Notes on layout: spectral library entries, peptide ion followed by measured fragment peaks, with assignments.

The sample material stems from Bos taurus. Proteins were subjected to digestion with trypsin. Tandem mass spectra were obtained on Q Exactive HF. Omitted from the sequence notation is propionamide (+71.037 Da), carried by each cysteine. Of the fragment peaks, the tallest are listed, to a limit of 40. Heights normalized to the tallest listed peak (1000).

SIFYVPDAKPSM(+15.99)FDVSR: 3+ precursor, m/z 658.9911
peak 136.076 179 "Y immonium"
peak 147.113 68
peak 173.128 781 "a2"
peak 175.119 124 "y1"
peak 200.140 136 "internal AK"
peak 201.123 431 "b2"
peak 212.104 67
peak 213.086 226 "internal PD"
peak 216.098 63
peak 235.144 64
peak 244.093 64
peak 283.143 389 "internal FY-CO"
peak 284.124 290 "internal PDA"
peak 284.158 74
peak 303.171 79
peak 303.564 68
peak 311.138 442 "internal FY"
peak 348.192 280 "b3"
peak 361.220 104 "y3"
peak 412.218 256 "internal PDAK"
peak 477.720 125 "y8++"
peak 511.260 80 "b4"
peak 541.766 109 "y9++"
peak 577.287 223 "y10++"
peak 650.295 91
peak 651.324 304 "y12-CH4SO++"
peak 683.326 1000 "y12++"
peak 700.860 66 "y13-CH4SO++"
peak 732.856 144 "y13++"
peak 814.396 103 "y14++"
peak 831.460 91
peak 855.936 75
peak 887.931 103 "y15++"
peak 890.435 456 "y8-CH4SO"
peak 904.400 69
peak 905.407 72
peak 954.433 793 "y8"
peak 1015.577 133
peak 1301.637 98
peak 1365.648 110 "y12"
Confidence: 0.99

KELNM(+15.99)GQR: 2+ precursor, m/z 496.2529
peak 84.081 954 "K-NH3 immonium"
peak 85.548 54
peak 101.107 73 "a1"
peak 129.102 958
peak 175.119 81 "y1"
peak 212.967 264
peak 240.133 142 "b2-H2O"
peak 241.118 81 "b2-NH3"
peak 258.143 90 "b2"
peak 303.562 64
peak 360.197 128 "y3"
peak 362.159 62
peak 371.226 60 "b3"
peak 455.738 234
peak 464.253 1000 "precursor-CH4SO++"
peak 478.730 92
peak 487.737 283 "precursor-NH3++"
peak 507.235 76 "y4"
peak 557.276 109 "y5-CH4SO"
peak 609.343 59
peak 621.274 163 "y5"
peak 670.366 284
peak 734.358 232 "y6"
peak 799.403 236 "y7-CH4SO"
peak 863.408 327 "y7"
peak 943.663 68
Confidence: 0.99

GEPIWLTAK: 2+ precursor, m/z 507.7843
peak 72.081 410
peak 84.045 96 "E-H2O immonium"
peak 84.081 245 "K-NH3 immonium"
peak 86.097 1000 "L/I immonium"
peak 101.071 68
peak 102.055 184 "E immonium"
peak 110.072 219
peak 120.081 181
peak 129.102 265 "y1-H2O"
peak 130.086 108 "y1-NH3"
peak 136.076 226
peak 141.065 214
peak 147.113 173 "y1"
peak 157.134 87
peak 159.076 303 "a2"
peak 159.092 83 "W immonium"
peak 175.119 188
peak 183.149 545 "internal PI-CO"
peak 186.124 66
peak 187.071 283 "b2"
peak 189.066 74
peak 199.050 88
peak 207.112 124
peak 211.144 226 "internal PI"
peak 212.968 142
peak 245.128 80
peak 261.122 85
peak 288.202 289
peak 319.198 122 "y3"
peak 397.224 72 "internal PIW"
peak 408.192 91
peak 409.220 217
peak 414.752 523 "y7++"
peak 415.204 96
peak 432.281 76 "y4"
peak 613.359 115
peak 618.359 465 "y5"
peak 731.445 129 "y6"
peak 828.504 163 "y7"
peak 829.493 70
Confidence: 0.99

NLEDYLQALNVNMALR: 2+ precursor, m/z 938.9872
peak 136.076 135 "Y immonium"
peak 175.119 179 "y1"
peak 177.240 60
peak 190.050 72
peak 200.139 507 "a2"
peak 211.108 91 "b2-NH3"
peak 228.134 451 "b2"
peak 245.076 73 "internal ED"
peak 283.618 75
peak 288.204 126 "y2"
peak 303.583 131
peak 357.176 273 "b3"
peak 359.238 138 "y3"
peak 362.137 71
peak 408.134 89
peak 472.203 233 "b4"
peak 490.283 114 "y4"
peak 581.551 87
peak 590.245 81
peak 604.326 320 "y5"
peak 605.318 82
peak 607.270 144
peak 703.384 120 "y6"
peak 817.437 537 "y7"
peak 930.529 521 "y8"
peak 931.515 208
peak 1001.553 1000 "y9"
peak 1112.590 173 "y10-NH3"
peak 1129.614 950 "y10"
peak 1242.693 466 "y11"
peak 1243.715 326
peak 1405.749 162 "y12"
peak 1520.785 298 "y13"
peak 1649.830 165 "y14"
peak 1755.895 93
Confidence: 0.99

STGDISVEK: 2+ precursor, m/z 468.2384
peak 70.066 400
peak 72.045 94
peak 72.081 500 "V immonium"
peak 74.060 244 "T immonium"
peak 84.045 205 "E-H2O immonium"
peak 84.081 370 "K-NH3 immonium"
peak 86.097 724 "L/I immonium"
peak 98.060 152
peak 101.071 167
peak 102.055 101 "E immonium"
peak 110.071 200
peak 116.071 712
peak 120.080 268
peak 127.812 80
peak 129.102 517 "y1-H2O"
peak 130.086 158 "y1-NH3"
peak 136.075 189
peak 143.081 711
peak 147.076 102
peak 147.112 422 "y1"
peak 157.133 77
peak 159.076 136 "internal TG"
peak 161.092 1000 "a2"
peak 171.076 184 "b2-H2O"
peak 175.119 231
peak 179.927 87
peak 189.087 800 "b2"
peak 212.975 224
peak 240.097 81
peak 244.092 78
peak 258.144 193 "y2-H2O"
peak 274.104 98 "internal TGD"
peak 276.156 283 "y2"
peak 375.220 131 "y3"
peak 440.296 344
peak 459.230 330 "precursor-H2O++"
peak 462.254 241 "y4"
peak 575.336 315 "y5"
peak 690.365 225 "y6"
peak 747.387 754 "y7"
Confidence: 0.99